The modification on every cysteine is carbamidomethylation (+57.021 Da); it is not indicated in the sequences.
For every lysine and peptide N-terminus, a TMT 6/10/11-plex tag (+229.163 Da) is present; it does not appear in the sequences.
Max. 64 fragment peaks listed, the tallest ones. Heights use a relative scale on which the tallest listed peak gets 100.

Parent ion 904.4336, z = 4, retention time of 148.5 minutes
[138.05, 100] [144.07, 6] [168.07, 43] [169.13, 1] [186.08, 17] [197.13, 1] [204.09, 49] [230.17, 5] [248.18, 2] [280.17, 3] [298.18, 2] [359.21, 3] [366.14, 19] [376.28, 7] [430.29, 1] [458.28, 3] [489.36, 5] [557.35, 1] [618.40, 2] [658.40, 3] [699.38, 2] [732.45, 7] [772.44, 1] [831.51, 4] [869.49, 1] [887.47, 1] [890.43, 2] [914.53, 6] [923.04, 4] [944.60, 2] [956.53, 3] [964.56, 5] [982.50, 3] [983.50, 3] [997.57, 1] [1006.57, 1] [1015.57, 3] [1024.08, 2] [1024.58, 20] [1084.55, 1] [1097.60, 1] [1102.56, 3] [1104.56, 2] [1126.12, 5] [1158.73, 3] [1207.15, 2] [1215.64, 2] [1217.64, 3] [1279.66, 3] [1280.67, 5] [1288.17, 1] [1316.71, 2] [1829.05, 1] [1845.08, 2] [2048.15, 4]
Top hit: EVN(+1768.64)DTLLVNELK via the M+1 peak
Certainty: 90%
Also possible: -
Mods: an N-glycan of composition HexNAc4Hex5Fuc1 on N3
Theoretical neutral mass: 3612.7056 Da
From protein: Periostin (POSTN, Q15063)
Observed mass: 3613.705 Da (M+1 peak)
Stretches of unproven order: N3-D4, T5-L6
Explained peaks:
  138.05 HexNAc fragment
  144.07 HexNAc fragment
  168.07 HexNAc-2H2O
  186.08 HexNAc-H2O
  204.09 HexNAc
  230.17 tag ion
  359.21 b(1)
  366.14 HexHexNAc
  376.28 y(1)
  430.29 a(2)
  458.28 b(2)
  489.36 y(2)
  618.40 y(3)
  732.45 y(4)
  831.51 y(5)
  923.04 Y0^2+
  944.60 y(6)
  1024.58 Y1^2+
  1097.60 Y1+Fuc^2+
  1126.12 Y2^2+
  1158.73 y(8)
  1207.15 Y3^2+
  1288.17 Y4^2+
  1845.08 Y0
  2048.15 Y1

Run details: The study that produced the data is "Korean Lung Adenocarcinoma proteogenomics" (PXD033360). Sample organism: Homo sapiens. Protein cleavage by trypsin. Instrument = Q Exactive; fragmentation = HCD.